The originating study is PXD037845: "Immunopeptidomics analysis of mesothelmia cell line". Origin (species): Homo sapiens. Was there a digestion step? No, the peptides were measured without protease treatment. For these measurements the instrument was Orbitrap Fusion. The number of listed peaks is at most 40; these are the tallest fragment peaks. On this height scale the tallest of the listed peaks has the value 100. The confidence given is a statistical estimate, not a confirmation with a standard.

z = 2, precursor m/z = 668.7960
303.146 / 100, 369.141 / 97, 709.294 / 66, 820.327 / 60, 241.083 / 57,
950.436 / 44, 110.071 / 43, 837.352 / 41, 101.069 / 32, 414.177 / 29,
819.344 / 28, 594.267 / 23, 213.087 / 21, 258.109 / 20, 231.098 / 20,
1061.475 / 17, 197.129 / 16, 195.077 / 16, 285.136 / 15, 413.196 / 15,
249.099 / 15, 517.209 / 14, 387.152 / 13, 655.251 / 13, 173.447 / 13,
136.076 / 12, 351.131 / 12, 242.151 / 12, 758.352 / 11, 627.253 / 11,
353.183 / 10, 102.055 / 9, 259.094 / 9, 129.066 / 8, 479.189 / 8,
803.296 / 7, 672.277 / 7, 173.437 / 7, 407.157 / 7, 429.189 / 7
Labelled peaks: y(2) +HF (303.146); y(4) +YQ (594.267); y(5) +D (709.294); y(6) +Q (837.352); y(7) +L (950.436); b(2) +EE (259.094); b(3) +Q (387.152); y(2)-H2O (285.136); y(3)-H2O (413.196); y(3)-NH3 (414.177); y(6)-H2O (819.344); y(6)-NH3 (820.327); y(8)-NH3 (1061.475); b(2)-H2O (241.083); b(3)-H2O (369.141); a(1) (102.055); a(2) (231.098); QL internal (242.151); EQ internal (258.109); QDY internal (407.157); YQH internal (429.189); immonium Q (101.069); immonium H (110.071); immonium Y (136.076)
Peptide matches: {"EEQLQDYQHF": "confident"}
PTMs: none | Calculated mass: 1335.5731 Da | Precursor error: +3.2 ppm | Cleavages seen: 6 of 9 | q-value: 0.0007 | Protein: Protein Shroom3 (SHROOM3, Q8TF72) | Position in protein: 1915-1924 | Organism: Homo sapiens | Observed mass: 1335.577 Da | Order not fixed by the main ion series: Y7-Q8, H9-F10